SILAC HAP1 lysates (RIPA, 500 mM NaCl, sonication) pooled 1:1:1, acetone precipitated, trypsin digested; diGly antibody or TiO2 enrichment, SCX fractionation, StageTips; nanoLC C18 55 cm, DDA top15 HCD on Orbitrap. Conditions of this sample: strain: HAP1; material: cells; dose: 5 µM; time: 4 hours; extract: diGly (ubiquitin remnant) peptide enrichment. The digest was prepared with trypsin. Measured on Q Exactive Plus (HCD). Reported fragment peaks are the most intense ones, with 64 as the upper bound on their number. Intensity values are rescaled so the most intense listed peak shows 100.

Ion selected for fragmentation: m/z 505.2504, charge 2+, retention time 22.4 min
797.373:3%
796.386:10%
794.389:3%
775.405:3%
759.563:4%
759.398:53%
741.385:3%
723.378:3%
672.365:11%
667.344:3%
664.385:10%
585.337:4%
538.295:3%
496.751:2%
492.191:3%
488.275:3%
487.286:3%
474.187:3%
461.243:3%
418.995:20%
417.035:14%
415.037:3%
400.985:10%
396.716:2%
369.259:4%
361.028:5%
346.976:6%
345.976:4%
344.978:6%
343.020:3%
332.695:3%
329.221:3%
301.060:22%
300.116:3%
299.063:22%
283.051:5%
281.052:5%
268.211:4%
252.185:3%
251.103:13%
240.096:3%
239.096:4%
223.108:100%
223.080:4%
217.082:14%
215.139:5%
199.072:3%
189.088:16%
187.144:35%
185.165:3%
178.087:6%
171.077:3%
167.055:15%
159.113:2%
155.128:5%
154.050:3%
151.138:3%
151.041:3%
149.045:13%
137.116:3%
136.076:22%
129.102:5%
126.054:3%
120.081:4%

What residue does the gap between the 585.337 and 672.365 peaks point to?
The match is serine (S): gap 87.028, residue mass 87.032.

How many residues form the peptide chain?
Its length is 9 residues.

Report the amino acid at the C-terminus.
Lysine [K].

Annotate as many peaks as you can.
136.076: imm(Y), 137.116: y1-H2O, 155.128: y1, 223.108: a2, 251.103: b2, 268.211: y2, 369.259: y3, 585.337: y5, 672.365: y6, 741.385: y7-H2O, 759.398: y7

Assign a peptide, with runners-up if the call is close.
* SYSSSETLK[+8.0142] (almost certain, 99%)

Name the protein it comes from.
Teneurin-2 (TENM2, Q9NT68), residues 39 to 47 (shared; other genes: 2).

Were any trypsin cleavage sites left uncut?
Missed cleavages: none.